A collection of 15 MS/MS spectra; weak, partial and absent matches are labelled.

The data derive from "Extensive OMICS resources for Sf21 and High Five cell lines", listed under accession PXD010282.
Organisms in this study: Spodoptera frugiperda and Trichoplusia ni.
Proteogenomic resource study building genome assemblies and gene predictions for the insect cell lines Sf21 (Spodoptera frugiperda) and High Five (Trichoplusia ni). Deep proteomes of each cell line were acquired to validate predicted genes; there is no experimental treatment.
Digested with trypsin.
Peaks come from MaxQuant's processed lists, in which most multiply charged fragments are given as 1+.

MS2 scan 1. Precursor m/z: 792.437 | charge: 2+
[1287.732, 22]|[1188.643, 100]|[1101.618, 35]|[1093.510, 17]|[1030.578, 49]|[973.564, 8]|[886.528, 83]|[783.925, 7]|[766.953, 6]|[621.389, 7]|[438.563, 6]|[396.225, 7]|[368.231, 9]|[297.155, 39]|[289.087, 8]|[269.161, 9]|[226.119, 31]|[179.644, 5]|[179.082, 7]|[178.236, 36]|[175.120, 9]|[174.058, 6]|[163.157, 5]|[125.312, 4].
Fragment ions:
175.120 y1
226.119 b3
269.161 a4
297.155 b4
368.231 a5
396.225 b5
621.389 y5
783.925 p-NH3^2
886.528 y8
973.564 y9
1030.578 y10
1101.618 y11
1188.643 y12
1287.732 y13
Top hit: PGAAVSAGSPPAPVLHR (0.99)
Calculated monoisotopic mass: 1582.8580 Da | From protein: Uncharacterized protein LOC113495595 isoform X1 (LOC113495595, A0A7E5VPD6) | Termini: one end was not made by the enzyme

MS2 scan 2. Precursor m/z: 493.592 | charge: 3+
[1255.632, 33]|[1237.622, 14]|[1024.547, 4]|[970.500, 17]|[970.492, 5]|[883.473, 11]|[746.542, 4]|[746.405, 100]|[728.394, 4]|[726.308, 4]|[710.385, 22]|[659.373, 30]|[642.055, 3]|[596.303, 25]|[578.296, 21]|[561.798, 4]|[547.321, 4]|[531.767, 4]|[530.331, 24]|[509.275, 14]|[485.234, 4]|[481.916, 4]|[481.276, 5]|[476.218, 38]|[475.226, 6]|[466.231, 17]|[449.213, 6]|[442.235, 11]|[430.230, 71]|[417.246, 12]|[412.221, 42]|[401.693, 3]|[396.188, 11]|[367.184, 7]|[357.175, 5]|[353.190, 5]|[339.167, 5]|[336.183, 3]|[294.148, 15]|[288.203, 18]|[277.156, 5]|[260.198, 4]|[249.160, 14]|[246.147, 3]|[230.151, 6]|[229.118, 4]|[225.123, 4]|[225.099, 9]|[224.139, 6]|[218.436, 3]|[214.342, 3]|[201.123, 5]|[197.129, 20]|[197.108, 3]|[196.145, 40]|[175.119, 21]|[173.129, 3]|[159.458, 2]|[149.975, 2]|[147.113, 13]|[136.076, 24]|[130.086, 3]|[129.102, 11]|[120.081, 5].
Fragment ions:
175.119 y1
201.123 int(ID-CO)
224.139 b2-H2O
225.099 int(HS)
225.123 b2-NH3
229.118 int(ID)
339.167 b3-H2O
357.175 b3
367.184 b7^2
396.188 b4-H2O
401.693 b8-H2O^2
417.246 y3
442.235 y7^2
475.226 b9^2
509.275 b5-H2O
530.331 y4
531.767 b10^2
561.798 y10^2
578.296 b6-H2O
596.303 b6
659.373 y5
728.394 y6-H2O
746.405 y6
883.473 y7
1237.622 y11
Top hit: QIDGIS[-18.0106]HSEILER (0.45); QID[-18.0106]GISHSEILER (0.10)
The site of the modification is ambiguous.

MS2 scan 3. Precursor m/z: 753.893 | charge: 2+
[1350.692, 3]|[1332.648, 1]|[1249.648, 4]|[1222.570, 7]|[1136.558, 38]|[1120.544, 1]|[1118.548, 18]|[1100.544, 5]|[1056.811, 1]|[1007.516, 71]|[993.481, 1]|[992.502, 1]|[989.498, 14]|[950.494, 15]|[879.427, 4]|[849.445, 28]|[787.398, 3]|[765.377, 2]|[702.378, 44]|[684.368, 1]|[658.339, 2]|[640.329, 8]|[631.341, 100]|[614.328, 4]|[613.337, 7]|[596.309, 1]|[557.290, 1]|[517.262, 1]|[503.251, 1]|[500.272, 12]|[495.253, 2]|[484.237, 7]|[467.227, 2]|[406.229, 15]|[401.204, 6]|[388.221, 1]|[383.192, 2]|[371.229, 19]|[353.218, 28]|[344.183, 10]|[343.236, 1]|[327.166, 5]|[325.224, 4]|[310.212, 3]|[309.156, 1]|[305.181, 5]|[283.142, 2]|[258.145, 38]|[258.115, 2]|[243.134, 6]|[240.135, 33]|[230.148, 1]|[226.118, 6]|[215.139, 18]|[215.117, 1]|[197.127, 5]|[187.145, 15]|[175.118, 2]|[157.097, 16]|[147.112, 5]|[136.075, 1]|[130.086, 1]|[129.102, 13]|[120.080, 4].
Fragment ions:
120.080 imm(F)
129.102 a1
130.086 y1-NH3
147.112 y1
157.097 b1
187.145 int(TL-CO)
197.127 int(TL-H2O)
215.139 int(TL)
226.118 int(PQ)
230.148 a2
240.135 b2-H2O
243.134 int(LE)
258.145 b2
305.181 y3
309.156 int(PQT-H2O)
327.166 int(PQT)
343.236 a3
344.183 int(TLE)
353.218 b3-H2O
371.229 b3
388.221 y4-H2O
401.204 int(TLEG)
406.229 y4
495.253 y10-H2O^2
500.272 b4
517.262 y5-NH3
557.290 b5
631.341 y6
640.329 b6-H2O
658.339 b6
684.368 y7-H2O
702.378 y7
787.398 b7-H2O
849.445 y8
950.494 y9
989.498 y10-H2O
1007.516 y10
1118.548 y11-H2O
1136.558 y11
1249.648 y12
1350.692 y13
Top hit: [+43.0058]-ITLEGTFAPQTGTK (0.90)
Calculated monoisotopic mass: 1505.7726 Da | From protein: Voltage-dependent anion-selective channel-like isoform X1 (LOC113507651, A0A7E5WZN8)

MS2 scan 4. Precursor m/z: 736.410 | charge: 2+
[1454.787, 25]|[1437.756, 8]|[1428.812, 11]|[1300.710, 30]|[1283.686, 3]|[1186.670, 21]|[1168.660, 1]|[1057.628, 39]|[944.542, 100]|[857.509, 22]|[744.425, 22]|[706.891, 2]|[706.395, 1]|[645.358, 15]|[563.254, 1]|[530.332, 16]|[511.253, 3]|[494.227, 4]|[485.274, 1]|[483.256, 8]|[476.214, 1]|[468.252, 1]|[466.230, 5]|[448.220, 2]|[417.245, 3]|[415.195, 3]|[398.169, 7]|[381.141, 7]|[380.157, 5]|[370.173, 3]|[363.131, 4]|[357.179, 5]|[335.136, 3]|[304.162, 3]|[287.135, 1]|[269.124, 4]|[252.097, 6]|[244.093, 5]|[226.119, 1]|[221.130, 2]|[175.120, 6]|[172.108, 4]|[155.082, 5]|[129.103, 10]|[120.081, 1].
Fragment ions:
172.108 b1
175.120 y1
244.093 int(NE)
269.124 b2-NH3
287.135 y2-NH3
304.162 y2
357.179 int(NEI)
398.169 b3-NH3
415.195 b3
417.245 y3
511.253 b4-NH3
530.332 y4
645.358 y5
744.425 y6
857.509 y7
944.542 y8
1057.628 y9
1168.660 b10
1186.670 y10
1283.686 y11-NH3
1300.710 y11
Top hit: [+43.0058]-KNEISLVDLIER (0.90)
Calculated monoisotopic mass: 1470.8042 Da

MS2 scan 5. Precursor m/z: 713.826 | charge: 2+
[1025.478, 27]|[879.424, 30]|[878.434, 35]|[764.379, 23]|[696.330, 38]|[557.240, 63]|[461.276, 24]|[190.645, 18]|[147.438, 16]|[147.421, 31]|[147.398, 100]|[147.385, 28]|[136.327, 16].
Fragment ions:
461.276 y4
764.379 y7
878.434 y8
1025.478 y9
Top hit: ADNTFNSTN[+0.9840]SLNK (0.75); ADNTFNSTNSLN[+0.9840]K (0.10)
The site of the modification is ambiguous.
From protein: PDZ and LIM domain protein Zasp isoform X4 (LOC113495458, A0A7E5VNX1)

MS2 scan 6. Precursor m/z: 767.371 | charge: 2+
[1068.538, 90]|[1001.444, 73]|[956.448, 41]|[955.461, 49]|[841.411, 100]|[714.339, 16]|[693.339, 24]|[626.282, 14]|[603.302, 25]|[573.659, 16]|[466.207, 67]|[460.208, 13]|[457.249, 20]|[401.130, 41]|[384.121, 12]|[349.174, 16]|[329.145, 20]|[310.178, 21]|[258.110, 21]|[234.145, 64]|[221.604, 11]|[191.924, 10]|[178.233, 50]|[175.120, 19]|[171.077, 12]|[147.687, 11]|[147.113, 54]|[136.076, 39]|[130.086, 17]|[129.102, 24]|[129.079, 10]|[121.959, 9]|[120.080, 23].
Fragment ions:
120.080 imm(F)
129.102 y1-H2O
130.086 y1-NH3
136.076 imm(Y)
147.113 y1
258.110 b2
310.178 y2
329.145 b3
457.249 y3
466.207 b4
603.302 y10^2
693.339 b6
841.411 y7
955.461 y8
1068.538 y9
Top hit: [+43.0058]-DVAHLNPATDFYK (0.80)

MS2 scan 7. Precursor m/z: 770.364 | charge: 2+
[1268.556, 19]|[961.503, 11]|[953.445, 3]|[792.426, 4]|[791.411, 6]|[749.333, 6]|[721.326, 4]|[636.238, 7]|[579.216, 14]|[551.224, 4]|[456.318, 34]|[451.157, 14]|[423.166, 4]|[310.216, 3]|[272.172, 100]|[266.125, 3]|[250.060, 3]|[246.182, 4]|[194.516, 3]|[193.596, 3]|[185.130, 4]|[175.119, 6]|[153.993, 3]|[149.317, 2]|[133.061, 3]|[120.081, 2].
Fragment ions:
120.081 imm(F)
175.119 y1
266.125 int(HQ)
272.172 y2
451.157 b4
551.224 a5
579.216 b5
636.238 b6
791.411 y7
961.503 y9
1268.556 b12
Top hit: SN[-17.0265]EHQGIGFLSDPR (0.35)

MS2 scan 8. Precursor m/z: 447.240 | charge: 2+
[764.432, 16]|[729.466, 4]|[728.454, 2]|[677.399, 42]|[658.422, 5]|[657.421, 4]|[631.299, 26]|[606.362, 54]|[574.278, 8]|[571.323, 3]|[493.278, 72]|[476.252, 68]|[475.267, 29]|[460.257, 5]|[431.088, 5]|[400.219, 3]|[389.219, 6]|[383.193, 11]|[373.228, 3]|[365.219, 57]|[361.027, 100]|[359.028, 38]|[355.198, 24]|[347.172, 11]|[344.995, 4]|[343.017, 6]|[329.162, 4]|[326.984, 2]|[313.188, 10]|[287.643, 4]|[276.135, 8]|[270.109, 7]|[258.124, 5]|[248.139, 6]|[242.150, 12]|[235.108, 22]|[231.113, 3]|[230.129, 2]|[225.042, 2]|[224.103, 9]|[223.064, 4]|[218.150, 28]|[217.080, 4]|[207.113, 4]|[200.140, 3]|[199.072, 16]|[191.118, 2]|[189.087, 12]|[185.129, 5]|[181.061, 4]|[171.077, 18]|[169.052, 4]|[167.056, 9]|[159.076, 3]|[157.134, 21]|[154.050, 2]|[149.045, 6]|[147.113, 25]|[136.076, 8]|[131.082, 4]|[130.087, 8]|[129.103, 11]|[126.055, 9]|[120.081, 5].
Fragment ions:
120.081 imm(F)
129.103 y1-H2O
130.087 y1-NH3
131.082 int(SA-CO)
147.113 y1
157.134 int(AI-CO)
159.076 int(SA)
185.129 int(AI)
189.087 a2
199.072 b2-H2O
200.140 y2-H2O
217.080 b2
218.150 y2
242.150 int(IQ)
248.139 int(QF-CO)
270.109 b3-H2O
276.135 int(QF)
313.188 int(AIQ)
347.172 int(QFA)
365.219 y3
383.193 b4-H2O
389.219 int(IQF)
400.219 int(SAIQ)
460.257 int(AIQF)
475.267 y4-H2O
476.252 y4-NH3
493.278 y4
606.362 y5
677.399 y6
764.432 y7
Top hit: ESAIQFAK (0.99)
Calculated monoisotopic mass: 892.4654 Da

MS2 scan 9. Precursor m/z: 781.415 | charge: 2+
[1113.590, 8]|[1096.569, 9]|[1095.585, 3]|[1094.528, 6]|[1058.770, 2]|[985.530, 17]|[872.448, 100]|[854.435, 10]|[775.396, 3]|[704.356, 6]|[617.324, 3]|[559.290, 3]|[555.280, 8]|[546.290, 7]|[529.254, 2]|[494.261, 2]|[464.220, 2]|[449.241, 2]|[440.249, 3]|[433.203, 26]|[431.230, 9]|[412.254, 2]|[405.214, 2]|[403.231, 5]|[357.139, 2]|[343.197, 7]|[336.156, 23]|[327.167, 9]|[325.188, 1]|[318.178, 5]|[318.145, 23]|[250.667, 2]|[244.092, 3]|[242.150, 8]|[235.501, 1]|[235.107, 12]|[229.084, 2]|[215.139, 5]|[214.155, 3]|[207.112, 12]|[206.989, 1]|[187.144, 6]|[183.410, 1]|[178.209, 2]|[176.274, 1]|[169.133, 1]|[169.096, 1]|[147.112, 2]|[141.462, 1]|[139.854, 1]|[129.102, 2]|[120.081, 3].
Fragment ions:
120.081 imm(F)
129.102 y1-H2O
147.112 y1
169.096 int(PA)
187.144 int(TI-CO)
207.112 a2
214.155 int(IQ-CO)
215.139 int(TI)
235.107 b2
242.150 int(IQ)
318.145 b3-H2O
318.178 y3
325.188 int(TIQ-H2O)
327.167 int(PASA)
336.156 b3
343.197 int(TIQ)
431.230 b4-H2O
433.203 y4
440.249 int(PASAL)
449.241 b4
529.254 y5-NH3
546.290 y5
555.280 int(PASALN[+0.9840])
559.290 b5-H2O
617.324 y6
704.356 y7
775.396 y8
854.435 y9-H2O
872.448 y9
985.530 y10
1095.585 y11-H2O
1096.569 y11-NH3
1113.590 y11
Top hit: SFTIQIPASALN[+0.9840]GNK (0.98)
Calculated monoisotopic mass: 1560.8148 Da

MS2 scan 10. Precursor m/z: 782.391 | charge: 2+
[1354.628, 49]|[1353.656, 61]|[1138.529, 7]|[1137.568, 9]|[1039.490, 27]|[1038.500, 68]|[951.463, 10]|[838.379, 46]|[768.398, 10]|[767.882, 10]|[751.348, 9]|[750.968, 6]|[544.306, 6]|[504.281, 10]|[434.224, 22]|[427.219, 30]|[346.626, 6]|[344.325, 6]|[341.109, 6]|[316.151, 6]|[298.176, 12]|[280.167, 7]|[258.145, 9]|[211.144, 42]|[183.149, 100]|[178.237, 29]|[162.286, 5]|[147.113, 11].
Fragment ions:
147.113 y1
183.149 a2
211.144 b2
258.145 y2-H2O
280.167 b3-H2O
298.176 b3
316.151 int(SEV)
427.219 b4
434.224 y4
751.348 y7
838.379 y8
951.463 y9
1038.500 y10
1137.568 y11
Top hit: PISEVSLSSTESAEK (0.99)
Calculated monoisotopic mass: 1562.7675 Da | From protein: Protein FAM91A1 (LOC113503321, A0A7E5WJW2)

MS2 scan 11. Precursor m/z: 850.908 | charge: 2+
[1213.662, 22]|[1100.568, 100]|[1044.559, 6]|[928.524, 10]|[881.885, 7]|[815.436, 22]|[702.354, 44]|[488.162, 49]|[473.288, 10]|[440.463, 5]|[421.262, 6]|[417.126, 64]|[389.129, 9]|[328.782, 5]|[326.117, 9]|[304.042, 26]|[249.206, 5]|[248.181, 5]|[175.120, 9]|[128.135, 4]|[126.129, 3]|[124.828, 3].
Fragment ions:
175.120 y1
304.042 b2
389.129 a3
417.126 b3
473.288 y4
488.162 b4
702.354 y7
815.436 y8
928.524 y9
1100.568 y11
1213.662 y12
Top hit: C[+39.9949]C[+57.0215]IAIGDLLGGDQAVR (0.90)
Calculated monoisotopic mass: 1699.8022 Da | From protein: DnaJ homolog subfamily C member 7 (LOC113501014, A0A7E5WAU2)

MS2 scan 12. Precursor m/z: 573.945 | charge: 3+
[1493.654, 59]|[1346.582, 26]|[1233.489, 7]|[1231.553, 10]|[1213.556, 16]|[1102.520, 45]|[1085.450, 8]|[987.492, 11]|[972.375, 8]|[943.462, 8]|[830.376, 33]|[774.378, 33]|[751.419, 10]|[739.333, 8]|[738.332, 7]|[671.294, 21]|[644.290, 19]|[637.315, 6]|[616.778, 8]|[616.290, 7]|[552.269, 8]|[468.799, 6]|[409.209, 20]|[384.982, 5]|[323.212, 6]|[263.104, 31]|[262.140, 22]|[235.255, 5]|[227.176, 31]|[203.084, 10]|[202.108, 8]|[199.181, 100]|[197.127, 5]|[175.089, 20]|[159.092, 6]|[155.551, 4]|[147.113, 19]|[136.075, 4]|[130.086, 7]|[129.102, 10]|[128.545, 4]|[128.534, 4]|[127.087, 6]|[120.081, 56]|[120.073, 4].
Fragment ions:
120.081 imm(F)
129.102 y1-H2O
130.086 y1-NH3
147.113 y1
199.181 a2
227.176 b2
262.140 y2
263.104 int(FD)
409.209 y3
616.290 y10^2
637.315 y5
738.332 y12-H2O^2
774.378 y6
987.492 y8
1102.520 y9
1213.556 y10-H2O
1231.553 y10
1346.582 y11
1493.654 y12
Top hit: IIFDEN[+0.9840]NVHDIFDK (0.90); LIFDEN[+0.9840]NVHDIFDK (0.05)
These differ only by I and L, which have the same mass.
Calculated monoisotopic mass: 1718.8152 Da

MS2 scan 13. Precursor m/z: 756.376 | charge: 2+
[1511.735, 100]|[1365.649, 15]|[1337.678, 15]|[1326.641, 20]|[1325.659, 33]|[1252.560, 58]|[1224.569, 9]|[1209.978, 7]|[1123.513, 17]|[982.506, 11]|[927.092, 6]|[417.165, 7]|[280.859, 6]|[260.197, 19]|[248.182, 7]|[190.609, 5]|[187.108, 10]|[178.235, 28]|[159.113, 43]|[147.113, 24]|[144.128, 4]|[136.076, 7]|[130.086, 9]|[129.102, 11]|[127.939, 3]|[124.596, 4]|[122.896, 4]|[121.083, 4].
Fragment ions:
129.102 y1-H2O
130.086 y1-NH3
147.113 y1
159.113 a2
187.108 b2
260.197 y2
417.165 b4
982.506 y8
1123.513 b10
1224.569 a11
1252.560 b11
1325.659 y11
1365.649 b12
Top hit: SVDDILESIEELK + a sodium ion in place of a proton (+21.982 Da) (site open) (0.90)
From protein: Probable oligoribonuclease (LOC113505363, A0A7E5WSM9)

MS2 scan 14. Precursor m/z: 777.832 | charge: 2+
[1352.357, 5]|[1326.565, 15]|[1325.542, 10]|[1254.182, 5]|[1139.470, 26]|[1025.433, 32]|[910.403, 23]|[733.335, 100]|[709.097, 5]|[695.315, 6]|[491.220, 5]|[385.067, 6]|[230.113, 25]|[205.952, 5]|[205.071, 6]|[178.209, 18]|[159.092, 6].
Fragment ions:
159.092 imm(W)
230.113 b2
491.220 y5
695.315 y7
1025.433 y10
1139.470 y11
1325.542 y12
Top hit: TQWNNSEGFSGGN[+0.9840]R (0.50); TQWNN[+0.9840]SEGFSGGNR (0.30)
The site of the modification is ambiguous.

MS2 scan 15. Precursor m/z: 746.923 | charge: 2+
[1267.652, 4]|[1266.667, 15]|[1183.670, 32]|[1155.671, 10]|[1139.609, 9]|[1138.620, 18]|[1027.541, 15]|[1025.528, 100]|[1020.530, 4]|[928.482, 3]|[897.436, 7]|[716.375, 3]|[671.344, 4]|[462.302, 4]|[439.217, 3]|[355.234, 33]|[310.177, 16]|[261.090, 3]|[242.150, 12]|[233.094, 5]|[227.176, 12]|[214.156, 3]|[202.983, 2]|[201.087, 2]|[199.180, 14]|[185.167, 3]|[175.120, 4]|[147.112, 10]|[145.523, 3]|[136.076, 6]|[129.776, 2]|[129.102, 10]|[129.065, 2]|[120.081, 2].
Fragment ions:
129.102 y1-H2O
136.076 imm(Y)
147.112 y1
199.180 a2
214.156 int(LQ-CO)
227.176 b2
242.150 int(LQ)
310.177 y2
355.234 b3
671.344 y5
928.482 y8
1025.528 y9
1138.620 y10
1155.671 a11
1183.670 b11
1266.667 y11
Top hit: ILQLPASVPIEYK, carrying a sodium ion in place of a proton (+21.982 Da) at an undetermined site (0.90)
From protein: eIF-4F 25 kDa subunit (LOC113493432, A0A7E5VG01)